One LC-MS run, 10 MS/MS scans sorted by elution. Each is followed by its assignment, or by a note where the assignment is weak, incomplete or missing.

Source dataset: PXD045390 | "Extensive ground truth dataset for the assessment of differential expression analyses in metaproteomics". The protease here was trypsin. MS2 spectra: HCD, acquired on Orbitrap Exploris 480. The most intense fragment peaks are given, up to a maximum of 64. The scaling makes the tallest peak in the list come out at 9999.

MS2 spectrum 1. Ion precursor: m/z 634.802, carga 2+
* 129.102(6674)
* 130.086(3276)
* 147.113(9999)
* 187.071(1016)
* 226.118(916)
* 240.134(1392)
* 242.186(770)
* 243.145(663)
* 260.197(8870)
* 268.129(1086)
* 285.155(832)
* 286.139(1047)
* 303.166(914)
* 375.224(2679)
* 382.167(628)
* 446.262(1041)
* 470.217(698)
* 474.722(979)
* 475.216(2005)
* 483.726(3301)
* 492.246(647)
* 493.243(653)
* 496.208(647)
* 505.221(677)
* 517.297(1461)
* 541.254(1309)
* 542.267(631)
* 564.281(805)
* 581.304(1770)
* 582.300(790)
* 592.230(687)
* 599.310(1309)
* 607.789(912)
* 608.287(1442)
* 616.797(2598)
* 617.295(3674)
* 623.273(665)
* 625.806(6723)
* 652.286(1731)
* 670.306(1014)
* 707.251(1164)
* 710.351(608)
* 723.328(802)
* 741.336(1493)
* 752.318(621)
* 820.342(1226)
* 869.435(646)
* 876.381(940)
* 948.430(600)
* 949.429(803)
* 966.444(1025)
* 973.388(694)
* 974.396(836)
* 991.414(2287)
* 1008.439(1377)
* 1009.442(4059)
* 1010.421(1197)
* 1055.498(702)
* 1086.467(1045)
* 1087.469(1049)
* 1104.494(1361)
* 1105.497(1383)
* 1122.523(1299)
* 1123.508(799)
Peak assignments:
mz,ion
147.113,y1+ +K
260.197,y2+ +I
375.224,y3+ +D
446.262,y4+ +A
517.297,y5+ +A
670.306,y6+ +E(al)
741.336,y7+ +A
869.435,y8+ +K
492.246,y9++ +N
187.071,b2+ +EG
286.139,b3+ +V
599.310,b6+ +NKA
752.318,b7+ +E(al)
129.102,y1-H2O+
130.086,y1-NH3+
242.186,y2-H2O+
652.286,y6-H2O+
723.328,y7-H2O+
966.444,y9-NH3+
483.726,y9-NH3++
1122.523,y11-NH3+
268.129,b3-H2O+
382.167,b4-H2O+
581.304,b6-H2O+
876.381,b9-H2O+
991.414,b10-H2O+
496.208,b10-H2O++
1104.494,b11-H2O+
625.806,precursor-H2O++
243.145,internal NK
1105.497,b11-H2O+ isotope
Likeliest peptide: EGVNKAEAADIK + an aluminium ion in place of three protons (+23.958 Da) (site open)
Estimated probability: 0.90
Could also be: n/a

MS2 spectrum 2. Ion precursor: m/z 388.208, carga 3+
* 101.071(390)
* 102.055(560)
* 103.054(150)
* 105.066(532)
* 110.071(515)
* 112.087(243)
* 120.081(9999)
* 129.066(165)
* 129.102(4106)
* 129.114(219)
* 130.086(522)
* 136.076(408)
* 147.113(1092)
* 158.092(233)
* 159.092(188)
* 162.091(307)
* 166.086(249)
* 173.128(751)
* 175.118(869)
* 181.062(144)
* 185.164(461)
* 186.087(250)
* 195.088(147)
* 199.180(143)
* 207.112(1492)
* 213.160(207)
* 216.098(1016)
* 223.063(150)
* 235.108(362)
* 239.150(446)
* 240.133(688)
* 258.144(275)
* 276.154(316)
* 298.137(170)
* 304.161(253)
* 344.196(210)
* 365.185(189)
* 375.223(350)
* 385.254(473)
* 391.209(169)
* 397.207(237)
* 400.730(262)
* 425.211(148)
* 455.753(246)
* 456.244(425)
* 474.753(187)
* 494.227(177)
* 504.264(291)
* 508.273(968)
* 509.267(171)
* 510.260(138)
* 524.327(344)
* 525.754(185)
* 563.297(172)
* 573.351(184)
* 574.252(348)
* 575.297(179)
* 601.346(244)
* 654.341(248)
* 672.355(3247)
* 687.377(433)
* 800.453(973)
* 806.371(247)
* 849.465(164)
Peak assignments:
mz,ion
147.113,y1+ +K
276.154,y2+ +E
375.223,y3+ +V
504.264,y4+ +E
575.297,y5+ +A
672.355,y6+ +P
800.453,y7+ +K
400.730,y7++
508.273,y9++ +SQ
235.108,b2+ +FS
129.102,y1-H2O+
130.086,y1-NH3+
258.144,y2-H2O+
654.341,y6-H2O+
455.753,y8-H2O++
456.244,y8-NH3++
207.112,a2+
216.098,internal SQ
298.137,internal PAE
397.207,internal PAEV
101.071,Q immonium
102.055,E immonium
120.081,F immonium
Likeliest peptide: FSQKPAEVEK
Estimated probability: 0.99
Could also be: n/a
Formula: C52H83N13O17; Bonds covered: 9 of 9; Order not fixed by the main ion series: none

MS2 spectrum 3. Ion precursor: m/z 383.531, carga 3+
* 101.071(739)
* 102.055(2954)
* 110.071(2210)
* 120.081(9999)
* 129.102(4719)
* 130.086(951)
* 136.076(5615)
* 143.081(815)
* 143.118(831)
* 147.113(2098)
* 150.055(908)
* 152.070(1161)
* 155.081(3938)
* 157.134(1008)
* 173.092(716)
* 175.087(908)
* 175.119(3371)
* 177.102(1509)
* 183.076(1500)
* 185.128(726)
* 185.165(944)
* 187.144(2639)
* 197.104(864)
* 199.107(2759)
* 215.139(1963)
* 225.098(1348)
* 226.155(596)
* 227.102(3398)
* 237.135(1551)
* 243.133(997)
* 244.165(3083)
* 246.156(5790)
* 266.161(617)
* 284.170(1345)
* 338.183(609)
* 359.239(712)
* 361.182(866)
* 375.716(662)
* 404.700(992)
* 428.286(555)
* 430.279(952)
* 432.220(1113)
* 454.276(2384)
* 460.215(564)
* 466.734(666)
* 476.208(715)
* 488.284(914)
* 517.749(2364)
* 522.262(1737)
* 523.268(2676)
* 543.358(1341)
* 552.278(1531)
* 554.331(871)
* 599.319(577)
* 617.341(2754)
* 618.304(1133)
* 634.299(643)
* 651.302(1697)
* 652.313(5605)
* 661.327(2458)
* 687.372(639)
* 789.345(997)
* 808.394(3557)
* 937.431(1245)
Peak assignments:
mz,ion
175.119,y1+ +R
246.156,y2+ +A
361.182,y3+ +D
476.208,y4+ +D
661.327,y6+ +GK
808.394,y7+ +F
404.700,y7++
937.431,y8+ +E
517.749,y9++ +P
460.215,y8-H2O++
102.055,E immonium
120.081,F immonium
Likeliest peptide: IPEFGKDDAR isolated at M+1
Estimated probability: 0.99
Could also be: n/a
Formula: C50H78N14O17; Bonds covered: 8 of 9; Order not fixed by the main ion series: G5-K6

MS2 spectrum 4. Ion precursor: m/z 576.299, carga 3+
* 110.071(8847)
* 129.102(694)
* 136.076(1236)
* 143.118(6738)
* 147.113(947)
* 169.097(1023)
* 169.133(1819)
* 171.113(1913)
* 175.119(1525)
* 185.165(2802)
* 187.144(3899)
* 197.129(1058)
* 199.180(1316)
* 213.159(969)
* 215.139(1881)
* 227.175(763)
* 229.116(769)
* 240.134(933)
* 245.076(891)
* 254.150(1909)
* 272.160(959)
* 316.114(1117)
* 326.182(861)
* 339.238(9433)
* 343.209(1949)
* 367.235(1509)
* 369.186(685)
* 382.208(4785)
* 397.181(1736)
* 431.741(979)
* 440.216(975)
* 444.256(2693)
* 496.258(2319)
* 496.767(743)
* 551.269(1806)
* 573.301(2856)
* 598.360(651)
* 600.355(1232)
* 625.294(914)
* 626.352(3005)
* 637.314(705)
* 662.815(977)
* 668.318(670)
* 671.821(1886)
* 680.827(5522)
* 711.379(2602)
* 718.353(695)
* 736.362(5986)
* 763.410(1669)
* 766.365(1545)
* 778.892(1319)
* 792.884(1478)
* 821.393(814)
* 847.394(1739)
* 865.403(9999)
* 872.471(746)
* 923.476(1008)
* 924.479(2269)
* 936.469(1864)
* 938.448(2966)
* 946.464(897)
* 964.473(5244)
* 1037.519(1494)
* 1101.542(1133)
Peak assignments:
mz,ion
175.119,y1+ +R
343.209,y3+ +PA
444.256,y4+ +T
573.301,y5+ +E
736.362,y6+ +Y
865.403,y7+ +E
964.473,y8+ +V
1101.542,y9+ +H
551.269,y9++
637.314,y11++ +TA
671.821,y12++ +S(-h2o)
778.892,y14++ +TI
171.113,b2+ +GI
272.160,b3+ +T
626.352,b7+
763.410,b8+ +H
382.208,b8++
431.741,b9++ +V
496.258,b10++ +E
326.182,y3-NH3+
718.353,y6-H2O+
847.394,y7-H2O+
946.464,y8-H2O+
662.815,y12-H2O++
254.150,b3-H2O+
367.235,b4-H2O+
143.118,a2+
598.360,a7+
169.097,internal PA
187.144,internal IT-CO
197.129,internal IT-H2O
215.139,internal IT
229.116,internal VE
110.071,H immonium
136.076,Y immonium
Likeliest peptide: GITIS(-h2o)TAHVEYETPAR
Estimated probability: 0.70
Could also be: GITIST(-h2o)AHVEYETPAR - 0.10; GIT(-h2o)ISTAHVEYETPAR - 0.10

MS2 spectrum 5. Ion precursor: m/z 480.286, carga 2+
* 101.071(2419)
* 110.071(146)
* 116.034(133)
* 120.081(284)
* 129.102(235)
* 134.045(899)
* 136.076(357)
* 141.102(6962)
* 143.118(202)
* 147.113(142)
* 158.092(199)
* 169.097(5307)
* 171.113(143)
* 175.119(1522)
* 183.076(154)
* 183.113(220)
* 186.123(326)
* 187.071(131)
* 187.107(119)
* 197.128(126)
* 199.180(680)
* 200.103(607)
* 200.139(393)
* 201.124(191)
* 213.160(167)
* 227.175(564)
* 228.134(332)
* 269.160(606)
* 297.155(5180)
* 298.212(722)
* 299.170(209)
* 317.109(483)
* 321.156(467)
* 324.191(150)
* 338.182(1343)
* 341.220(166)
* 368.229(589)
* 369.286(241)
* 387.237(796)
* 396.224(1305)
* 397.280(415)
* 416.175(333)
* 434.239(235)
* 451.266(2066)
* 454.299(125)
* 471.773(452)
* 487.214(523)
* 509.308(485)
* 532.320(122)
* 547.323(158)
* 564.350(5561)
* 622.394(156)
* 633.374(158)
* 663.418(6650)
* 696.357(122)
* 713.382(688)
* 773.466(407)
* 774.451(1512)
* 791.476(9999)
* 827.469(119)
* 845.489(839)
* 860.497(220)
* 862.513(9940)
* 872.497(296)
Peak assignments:
mz,ion
175.119,y1+ +R
338.182,y2+ +Y
451.266,y3+ +L
564.350,y4+ +L
663.418,y5+ +V
791.476,y6+ +Q
862.513,y7+ +A
169.097,b2+ +PA
297.155,b3+ +Q
396.224,b4+ +V
509.308,b5+ +L
622.394,b6+ +L
158.092,y1-NH3+
321.156,y2-NH3+
434.239,y3-NH3+
547.323,y4-NH3+
774.451,y6-NH3+
845.489,y7-NH3+
141.102,a2+
269.160,a3+
368.229,a4+
471.773,precursor-NH3++
199.180,internal LL-CO
200.103,internal AQ
200.139,internal QV-CO
213.160,internal VL
227.175,internal LL
228.134,internal QV
299.170,internal AQV
341.220,internal QVL
454.299,internal QVLL
101.071,Q immonium
136.076,Y immonium
Likeliest peptide: PAQVLLYR
Estimated probability: 0.99
Could also be: n/a
Formula: C45H74N12O11; Bonds covered: 7 of 7; Order not fixed by the main ion series: none

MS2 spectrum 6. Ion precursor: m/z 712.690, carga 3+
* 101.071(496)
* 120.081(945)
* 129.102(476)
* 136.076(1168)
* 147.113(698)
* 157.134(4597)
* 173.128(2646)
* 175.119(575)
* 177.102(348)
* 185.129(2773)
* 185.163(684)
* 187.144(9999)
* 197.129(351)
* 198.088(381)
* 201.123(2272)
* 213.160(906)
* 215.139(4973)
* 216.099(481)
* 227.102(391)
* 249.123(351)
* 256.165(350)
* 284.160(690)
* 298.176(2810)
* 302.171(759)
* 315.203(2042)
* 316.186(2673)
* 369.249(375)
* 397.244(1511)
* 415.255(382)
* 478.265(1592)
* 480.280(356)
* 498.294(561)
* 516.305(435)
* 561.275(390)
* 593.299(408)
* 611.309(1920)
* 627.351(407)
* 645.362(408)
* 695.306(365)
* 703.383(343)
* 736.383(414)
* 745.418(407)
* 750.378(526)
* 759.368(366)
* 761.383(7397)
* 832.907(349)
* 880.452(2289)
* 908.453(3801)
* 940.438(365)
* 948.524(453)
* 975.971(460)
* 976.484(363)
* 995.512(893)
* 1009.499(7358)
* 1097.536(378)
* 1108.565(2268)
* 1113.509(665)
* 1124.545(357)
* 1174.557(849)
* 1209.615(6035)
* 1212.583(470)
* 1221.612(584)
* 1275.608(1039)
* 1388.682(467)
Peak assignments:
mz,ion
147.113,y1+ +K
880.452,y8+
1174.557,y10+ +YM
1275.608,y11+ +T
1388.682,y12+ +L
759.368,y13++ +E
832.907,y14++ +F
940.438,y17++ +GSA
975.971,y18++ +A
185.129,b2+ +AL
256.165,b3+ +A
1124.545,b11+
129.102,y1-H2O+
157.134,a2+
120.081,F immonium
136.076,Y immonium
Likeliest peptide: ALAGSAFELTYMPAHEAVEK isolated at M+1
Estimated probability: 0.95
Could also be: n/a
Formula: C96H147N23O30S; Bonds covered: 10 of 19; Order not fixed by the main ion series: A1-L2, G4-A6, P13-E19

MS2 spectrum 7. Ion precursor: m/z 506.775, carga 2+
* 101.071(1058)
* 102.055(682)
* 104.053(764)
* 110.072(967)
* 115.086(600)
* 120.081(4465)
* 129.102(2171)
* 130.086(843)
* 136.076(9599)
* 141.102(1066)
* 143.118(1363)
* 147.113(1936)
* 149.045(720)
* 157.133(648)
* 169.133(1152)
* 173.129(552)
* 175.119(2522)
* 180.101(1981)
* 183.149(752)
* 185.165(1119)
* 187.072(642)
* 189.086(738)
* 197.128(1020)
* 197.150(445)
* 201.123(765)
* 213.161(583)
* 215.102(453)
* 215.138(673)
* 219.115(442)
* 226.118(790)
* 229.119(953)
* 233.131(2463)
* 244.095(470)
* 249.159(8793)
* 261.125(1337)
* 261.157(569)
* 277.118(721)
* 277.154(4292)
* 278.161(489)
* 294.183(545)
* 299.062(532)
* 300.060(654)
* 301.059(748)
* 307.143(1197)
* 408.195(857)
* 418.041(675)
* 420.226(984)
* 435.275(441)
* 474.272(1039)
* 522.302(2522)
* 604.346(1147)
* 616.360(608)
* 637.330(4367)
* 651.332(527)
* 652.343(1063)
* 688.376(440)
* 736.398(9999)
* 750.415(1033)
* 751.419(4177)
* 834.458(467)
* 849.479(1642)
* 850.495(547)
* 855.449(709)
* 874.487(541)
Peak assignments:
mz,ion
147.113,y1+ +K
307.143,y2+ +C(cam)
420.226,y3+ +L
604.346,y5+ +AL
751.419,y6+ +F
261.125,b2+ +M(ox)L
408.195,b3+ +F
129.102,y1-H2O+
130.086,y1-NH3+
197.128,b2-CH4SO+
233.131,a2+
474.272,precursor-CH4SO++
104.053,M immonium
120.081,F immonium
Likeliest peptide: M(ox)LFALLC(cam)K isolated at M+1
Estimated probability: 0.85
Could also be: anything else - 0.15
Formula: C46H78N10O11S2; Bonds covered: 5 of 7; Order not fixed by the main ion series: M1-L2, A4-L5

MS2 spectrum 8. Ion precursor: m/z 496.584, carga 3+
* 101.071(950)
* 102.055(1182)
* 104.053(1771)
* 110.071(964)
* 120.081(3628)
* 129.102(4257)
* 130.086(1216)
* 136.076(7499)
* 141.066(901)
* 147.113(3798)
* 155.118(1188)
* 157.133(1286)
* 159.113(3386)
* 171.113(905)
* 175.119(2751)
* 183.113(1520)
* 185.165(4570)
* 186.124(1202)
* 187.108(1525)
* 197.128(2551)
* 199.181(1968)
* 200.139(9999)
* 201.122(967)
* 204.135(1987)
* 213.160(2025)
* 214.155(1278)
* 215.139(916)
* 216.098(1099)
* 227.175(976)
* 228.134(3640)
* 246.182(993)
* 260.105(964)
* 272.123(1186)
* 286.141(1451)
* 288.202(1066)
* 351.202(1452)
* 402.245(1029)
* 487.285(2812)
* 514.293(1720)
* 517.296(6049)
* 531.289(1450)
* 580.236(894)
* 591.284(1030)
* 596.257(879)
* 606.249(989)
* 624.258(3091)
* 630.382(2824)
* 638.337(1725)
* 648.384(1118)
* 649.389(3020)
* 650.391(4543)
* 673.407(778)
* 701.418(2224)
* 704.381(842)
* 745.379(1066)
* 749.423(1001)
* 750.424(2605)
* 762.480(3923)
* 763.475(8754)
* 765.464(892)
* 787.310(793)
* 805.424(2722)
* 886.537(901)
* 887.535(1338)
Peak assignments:
mz,ion
147.113,y1+ +K
246.182,y2+ +V
517.296,y5+ +GDV
630.382,y6+ +I
701.418,y7+ +A
216.098,b2+ +TN
624.258,b6+
787.310,b7+ +Y
129.102,y1-H2O+
130.086,y1-NH3+
606.249,b6-H2O+
272.123,internal GDV
286.141,internal IGD
136.076,Y immonium
Likeliest peptide: TNVDGIYAIGDVVK with an aluminium ion in place of three protons (+23.958 Da); the site is not settled
Estimated probability: 0.45
Could also be: TNVDGIYALGDVVK with an aluminium ion in place of three protons (+23.958 Da); the site is not settled - 0.45

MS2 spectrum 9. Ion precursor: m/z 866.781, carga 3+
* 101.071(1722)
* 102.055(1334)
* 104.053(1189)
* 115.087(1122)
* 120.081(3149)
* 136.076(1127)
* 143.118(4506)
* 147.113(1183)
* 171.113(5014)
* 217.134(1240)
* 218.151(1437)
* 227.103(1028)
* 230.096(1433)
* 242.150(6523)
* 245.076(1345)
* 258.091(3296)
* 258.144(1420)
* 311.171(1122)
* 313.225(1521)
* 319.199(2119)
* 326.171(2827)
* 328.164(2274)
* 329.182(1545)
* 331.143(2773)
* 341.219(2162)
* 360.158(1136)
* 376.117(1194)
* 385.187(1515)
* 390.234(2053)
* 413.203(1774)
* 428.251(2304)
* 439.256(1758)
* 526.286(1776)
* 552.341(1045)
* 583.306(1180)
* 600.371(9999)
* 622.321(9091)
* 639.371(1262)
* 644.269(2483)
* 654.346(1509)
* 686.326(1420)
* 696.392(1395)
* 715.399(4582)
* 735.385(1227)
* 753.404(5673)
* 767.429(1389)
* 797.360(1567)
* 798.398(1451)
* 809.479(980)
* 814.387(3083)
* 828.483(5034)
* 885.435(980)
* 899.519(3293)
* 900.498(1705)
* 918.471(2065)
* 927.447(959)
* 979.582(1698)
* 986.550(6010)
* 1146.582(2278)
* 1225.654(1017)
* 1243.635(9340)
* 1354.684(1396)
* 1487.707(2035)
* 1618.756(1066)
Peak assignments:
mz,ion
147.113,y1+ +K
218.151,y2+ +A
319.199,y3+ +T
390.234,y4+ +A
600.371,y6+ +PI
715.399,y7+ +D
828.483,y8+ +L
899.519,y9+ +A
986.550,y10+ +S
1146.582,y11+ +C(cam)
1243.635,y12+ +P
622.321,y12++
1487.707,y14+ +DE
1618.756,y15+ +M
171.113,b2+ +AV
242.150,b3+ +A
341.219,b4+ +V
428.251,b5+ +S
654.346,b7+ +PE
979.582,b10+ +VIL
1225.654,b12+ +MD
1354.684,b13+ +E
143.118,a2+
313.225,a4+
227.103,internal PE
230.096,internal PC(cam)-CO
245.076,internal DE
258.091,internal PC(cam)
258.144,internal AVS
326.171,internal PEV
360.158,internal LMD
376.117,internal MDE
413.203,internal VSPE
439.256,internal PEVI
552.341,internal PEVIL
644.269,internal PC(cam)SALD
102.055,E immonium
104.053,M immonium
Likeliest peptide: AVAVSPEVILMDEPC(cam)SALDPIATAK isolated at M+1
Estimated probability: 0.99
Could also be: n/a
Formula: C113H189N27O38S2; Bonds covered: 19 of 24; Order not fixed by the main ion series: A1-V2, P6-E7, V8-L10, P20-I21

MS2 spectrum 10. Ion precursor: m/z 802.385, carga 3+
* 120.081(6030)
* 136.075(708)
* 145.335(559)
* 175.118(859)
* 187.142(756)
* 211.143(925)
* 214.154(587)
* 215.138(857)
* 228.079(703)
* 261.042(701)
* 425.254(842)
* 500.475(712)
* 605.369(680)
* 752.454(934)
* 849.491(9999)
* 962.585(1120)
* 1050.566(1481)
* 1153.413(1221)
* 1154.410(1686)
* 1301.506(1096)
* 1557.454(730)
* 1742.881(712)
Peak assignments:
mz,ion
175.118,y1+ +R
605.369,y5+
752.454,y6+ +F
849.491,y7+ +P
425.254,y7++
962.585,y8+ +L
1153.413,b10+
211.143,internal LP
120.081,F immonium
136.075,Y immonium
1154.410,b10+ isotope
Likeliest peptide: YLDETDEDDGFAALPFFIAVR isolated at M+1
Estimated probability: 0.90
Could also be: n/a
Formula: C111H158N24O36; Bonds covered: 6 of 20; Order not fixed by the main ion series: Y1-G10, F11-A13, F17-V20